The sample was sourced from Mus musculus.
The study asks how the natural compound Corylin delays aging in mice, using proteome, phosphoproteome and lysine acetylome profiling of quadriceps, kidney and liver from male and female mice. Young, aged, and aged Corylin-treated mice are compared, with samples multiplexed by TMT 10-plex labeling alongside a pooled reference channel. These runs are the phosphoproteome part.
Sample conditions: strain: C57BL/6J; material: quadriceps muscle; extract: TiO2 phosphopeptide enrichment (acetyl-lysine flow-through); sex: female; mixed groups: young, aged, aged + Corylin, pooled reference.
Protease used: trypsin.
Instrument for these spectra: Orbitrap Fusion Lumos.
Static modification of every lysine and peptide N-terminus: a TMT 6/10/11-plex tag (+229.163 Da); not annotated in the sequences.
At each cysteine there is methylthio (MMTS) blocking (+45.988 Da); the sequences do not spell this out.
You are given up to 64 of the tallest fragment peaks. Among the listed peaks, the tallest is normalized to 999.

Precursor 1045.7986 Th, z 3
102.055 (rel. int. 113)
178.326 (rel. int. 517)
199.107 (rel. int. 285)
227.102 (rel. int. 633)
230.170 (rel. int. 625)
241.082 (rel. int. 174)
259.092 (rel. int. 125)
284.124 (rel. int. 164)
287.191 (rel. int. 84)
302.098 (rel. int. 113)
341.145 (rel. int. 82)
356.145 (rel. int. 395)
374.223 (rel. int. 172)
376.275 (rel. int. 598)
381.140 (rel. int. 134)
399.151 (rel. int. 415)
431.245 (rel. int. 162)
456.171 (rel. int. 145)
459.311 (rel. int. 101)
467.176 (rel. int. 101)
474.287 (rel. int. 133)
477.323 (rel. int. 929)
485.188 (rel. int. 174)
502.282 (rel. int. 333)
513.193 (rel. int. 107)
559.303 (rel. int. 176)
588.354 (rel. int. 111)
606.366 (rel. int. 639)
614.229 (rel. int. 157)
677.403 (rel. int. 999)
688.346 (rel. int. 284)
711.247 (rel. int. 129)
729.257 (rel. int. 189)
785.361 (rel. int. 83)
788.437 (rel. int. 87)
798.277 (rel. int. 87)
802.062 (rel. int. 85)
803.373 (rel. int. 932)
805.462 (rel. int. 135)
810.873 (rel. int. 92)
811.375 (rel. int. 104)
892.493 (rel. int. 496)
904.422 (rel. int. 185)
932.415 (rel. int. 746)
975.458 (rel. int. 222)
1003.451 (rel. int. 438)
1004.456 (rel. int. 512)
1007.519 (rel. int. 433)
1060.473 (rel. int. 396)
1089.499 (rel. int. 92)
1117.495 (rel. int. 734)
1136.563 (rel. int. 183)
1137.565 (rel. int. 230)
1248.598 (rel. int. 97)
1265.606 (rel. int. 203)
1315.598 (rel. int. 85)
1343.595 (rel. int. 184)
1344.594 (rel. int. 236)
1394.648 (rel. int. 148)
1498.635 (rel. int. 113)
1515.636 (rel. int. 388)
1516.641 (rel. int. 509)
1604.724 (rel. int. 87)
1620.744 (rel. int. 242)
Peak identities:
| m/z | ion |
|---|---|
| 376.28 | y1 +K |
| 477.32 | y2 +T |
| 606.37 | y3 +E |
| 677.40 | y4 +A |
| 805.46 | y5 +Q |
| 892.49 | y6 +S |
| 1007.52 | y7 +D |
| 1136.56 | y8 +E |
| 1265.61 | y9 +E |
| 1394.65 | y10 +E |
| 1620.74 | y12 +PE |
| 810.87 | y12++ |
| 287.19 | b1 +G |
| 374.22 | b2 +S |
| 431.25 | b3 +G |
| 502.28 | b4 +A |
| 559.30 | b5 +G |
| 688.35 | b6 +E |
| 803.37 | b7 +D |
| 932.42 | b8 +E |
| 1003.45 | b9 +A |
| 1060.47 | b10 +G |
| 1117.50 | b11 +G |
| 1343.60 | b13 +PE |
| 1515.64 | b15 +GD |
| 459.31 | y2-H2O |
| 588.35 | y3-H2O |
| 788.44 | y5-NH3 |
| 785.36 | b7-H2O |
| 474.29 | a4 |
| 904.42 | a8 |
| 975.46 | a9 |
| 1089.50 | a11 |
| 1315.60 | a13 |
| 199.11 | int. PE-CO |
| 227.10 | int. PE |
| 241.08 | int. EE-H2O |
| 259.09 | int. EE |
| 284.12 | int. GPE |
| 302.10 | int. GED |
| 341.15 | int. GGPE |
| 356.15 | int. PEE |
| 399.15 | int. PEGD |
| 485.19 | int. PEEE |
| 614.23 | int. PEEEE |
| 729.26 | int. PEEEED |
| 102.06 | immonium E |
| 230.17 | intact tag |
| 811.38 | y12++ 13C |
| 1004.46 | b9 13C |
| 1137.57 | y8 13C |
| 1344.59 | b13 13C |
| 1516.64 | b15 13C |
Likeliest peptide: GSGAGEDEAGGPEGDPEEEEDSQAETK
Reliability: 99%
Competing matches: nothing close
Modifications: only the fixed ones
Elemental formula: C120[13C]8H197N31[15N]2O58
Calculated monoisotopic mass: 3134.3689 Da
Explained intensity: 91%
Source protein: Transforming acidic coiled-coil-containing protein 1 (Tacc1, Q6Y685)
Position in protein: 24-50
Species: Mus musculus
Neutral mass: 3134.374 Da